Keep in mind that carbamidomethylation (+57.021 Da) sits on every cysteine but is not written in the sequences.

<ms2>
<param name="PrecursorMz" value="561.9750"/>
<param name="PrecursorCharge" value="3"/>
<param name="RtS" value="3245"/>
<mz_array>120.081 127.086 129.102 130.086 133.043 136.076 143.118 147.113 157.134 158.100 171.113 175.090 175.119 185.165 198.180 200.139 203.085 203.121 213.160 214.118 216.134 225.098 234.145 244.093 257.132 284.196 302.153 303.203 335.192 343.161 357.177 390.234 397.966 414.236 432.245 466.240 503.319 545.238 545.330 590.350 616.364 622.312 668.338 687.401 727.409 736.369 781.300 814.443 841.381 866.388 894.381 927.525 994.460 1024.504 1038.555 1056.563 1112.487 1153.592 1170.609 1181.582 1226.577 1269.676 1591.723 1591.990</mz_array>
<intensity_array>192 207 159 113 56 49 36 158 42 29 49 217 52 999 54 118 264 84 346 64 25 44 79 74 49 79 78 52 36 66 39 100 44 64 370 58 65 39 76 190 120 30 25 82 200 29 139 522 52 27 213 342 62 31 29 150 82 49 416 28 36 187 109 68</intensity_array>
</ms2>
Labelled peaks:
147.113 → y1+ +K
303.203 → y3+ +GV
390.234 → y4+ +S
503.319 → y5+ +I
590.350 → y6+ +S
727.409 → y7+ +H
814.443 → y8+ +S
927.525 → y9+ +L
1056.563 → y10+ +E
1170.609 → y11+ +N
1269.676 → y12+ +V
213.160 → b2+ +LV
284.196 → b3+ +A
129.102 → y1-H2O+
130.086 → y1-NH3+
1038.555 → y10-H2O+
1153.592 → y11-NH3+
185.165 → a2+
143.118 → int(VA-CO)
171.113 → int(VA)
175.090 → int(AM-CO)
203.085 → int(AM)
214.118 → int(VN)
225.098 → int(SH)
244.093 → int(NE)
302.153 → int(VAM)
343.161 → int(VNE)
357.177 → int(NEL)
Putative IDs:
* LVAMVNELSHSISGVK (firm, 99%)
Mods: none
Chemical formula: C73H126N20O23S
Precursor error: +0.4 ppm
Cleavages seen: 13 of 15
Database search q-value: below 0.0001
Observed mass: 1682.903 Da
Order taken from the database: L1-V2, G14-V15
Probable second peptide in the scan: HNHYDNIFALGDCAALPTSK (4+), giving y2+ 234.145, y3+ 335.192, y4+ 432.245, y5+ 545.330, y6+ 616.364, y7+ 687.401, b6+ 781.300, b7+ 894.381, b9+ 1112.487

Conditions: The biological material was derived from Schistosoma mansoni. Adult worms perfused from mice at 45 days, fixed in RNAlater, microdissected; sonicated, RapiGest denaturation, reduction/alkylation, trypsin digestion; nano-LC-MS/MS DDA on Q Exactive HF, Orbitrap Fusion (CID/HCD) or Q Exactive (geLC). The digesting enzyme was trypsin.